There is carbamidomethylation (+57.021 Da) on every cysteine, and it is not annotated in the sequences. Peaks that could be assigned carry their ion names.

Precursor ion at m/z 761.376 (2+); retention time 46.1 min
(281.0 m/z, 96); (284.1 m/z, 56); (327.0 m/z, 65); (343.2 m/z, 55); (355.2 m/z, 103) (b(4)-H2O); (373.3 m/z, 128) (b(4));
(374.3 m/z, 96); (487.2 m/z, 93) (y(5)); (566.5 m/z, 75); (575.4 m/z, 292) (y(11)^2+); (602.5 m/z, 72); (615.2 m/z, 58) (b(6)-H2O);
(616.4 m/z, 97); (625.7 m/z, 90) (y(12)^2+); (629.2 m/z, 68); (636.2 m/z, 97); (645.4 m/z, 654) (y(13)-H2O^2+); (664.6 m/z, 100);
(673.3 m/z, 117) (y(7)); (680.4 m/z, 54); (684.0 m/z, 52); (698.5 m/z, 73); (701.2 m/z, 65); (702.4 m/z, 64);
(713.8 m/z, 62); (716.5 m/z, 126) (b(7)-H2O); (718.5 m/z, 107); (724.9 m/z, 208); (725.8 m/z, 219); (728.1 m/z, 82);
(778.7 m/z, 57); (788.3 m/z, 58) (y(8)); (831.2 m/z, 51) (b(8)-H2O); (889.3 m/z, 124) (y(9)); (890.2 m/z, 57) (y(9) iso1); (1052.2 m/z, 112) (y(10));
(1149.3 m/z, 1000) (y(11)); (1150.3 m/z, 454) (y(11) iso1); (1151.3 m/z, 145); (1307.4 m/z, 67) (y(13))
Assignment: TLGTPYTDADIAGAR
Match confidence: 99%
Formula: C65H104N18O24; Share of listed intensity explained: 63%; Bonds covered: 8 of 14; Protein: Cytochrome c oxidase subunit, cbb3-type (ccoO-II, Q88F43); Position in protein: 161-175; Stretches of unproven order: T1-L2, A9-D10, I11-R15

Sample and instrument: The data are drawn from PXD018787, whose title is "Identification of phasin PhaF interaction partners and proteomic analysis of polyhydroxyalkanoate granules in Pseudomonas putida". The sample was prepared from Pseudomonas putida KT2440. The proteins were cleaved with trypsin. Recorded with CID fragmentation (instrument: LTQ Orbitrap Velos). The fragment scans are low resolution (about ±0.5 m/z).